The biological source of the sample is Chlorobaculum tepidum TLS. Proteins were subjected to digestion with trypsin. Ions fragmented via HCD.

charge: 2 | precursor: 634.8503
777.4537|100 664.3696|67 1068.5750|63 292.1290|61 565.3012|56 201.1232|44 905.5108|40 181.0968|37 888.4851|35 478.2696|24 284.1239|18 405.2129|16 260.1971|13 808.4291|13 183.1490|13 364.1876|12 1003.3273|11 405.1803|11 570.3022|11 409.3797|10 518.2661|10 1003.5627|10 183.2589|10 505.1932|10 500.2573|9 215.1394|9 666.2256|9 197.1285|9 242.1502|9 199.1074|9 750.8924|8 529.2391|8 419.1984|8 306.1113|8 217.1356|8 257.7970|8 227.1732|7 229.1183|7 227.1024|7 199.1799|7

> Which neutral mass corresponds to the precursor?
The calculation (m/z − 1.00728) × 2 returns 1267.686 Da.

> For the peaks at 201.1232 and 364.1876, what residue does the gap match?
The gap amounts to 163.0644; the matching residue is tyrosine (Y) at residue mass 163.0633.

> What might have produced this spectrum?
SIYQLVSSMIK [confident, 99%]

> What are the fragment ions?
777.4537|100[y7] 664.3696|67[y6] 1068.5750|63[y9] 292.1290|61[int YQ] 565.3012|56[y5] 201.1232|44[b2] 905.5108|40[y8] 181.0968|37[unknown] 888.4851|35[y8-NH3] 478.2696|24[y4] 284.1239|18[unknown] 405.2129|16[int IYQ] 260.1971|13[y2] 808.4291|13[unknown] 183.1490|13[unknown] 364.1876|12[b3] 1003.3273|11[unknown] 405.1803|11[int VSSM] 570.3022|11[unknown] 409.3797|10[unknown] 518.2661|10[unknown] 1003.5627|10[unknown] 183.2589|10[unknown] 505.1932|10[unknown] 500.2573|9[unknown] 215.1394|9[unknown] 666.2256|9[unknown] 197.1285|9[unknown] 242.1502|9[int QL] 199.1074|9[unknown] 750.8924|8[unknown] 529.2391|8[unknown] 419.1984|8[int SSMI] 306.1113|8[int SSM] 217.1356|8[unknown] 257.7970|8[unknown] 227.1732|7[unknown] 229.1183|7[unknown] 227.1024|7[unknown] 199.1799|7[unknown]

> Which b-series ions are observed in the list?
b2 and b3.

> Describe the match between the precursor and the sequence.
The calculated m/z equals 634.8496; accordingly, the error equals +1.1 ppm.

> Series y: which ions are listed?
y2, y4, y5, y6, y7, y8 and y9.

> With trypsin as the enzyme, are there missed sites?
There are none.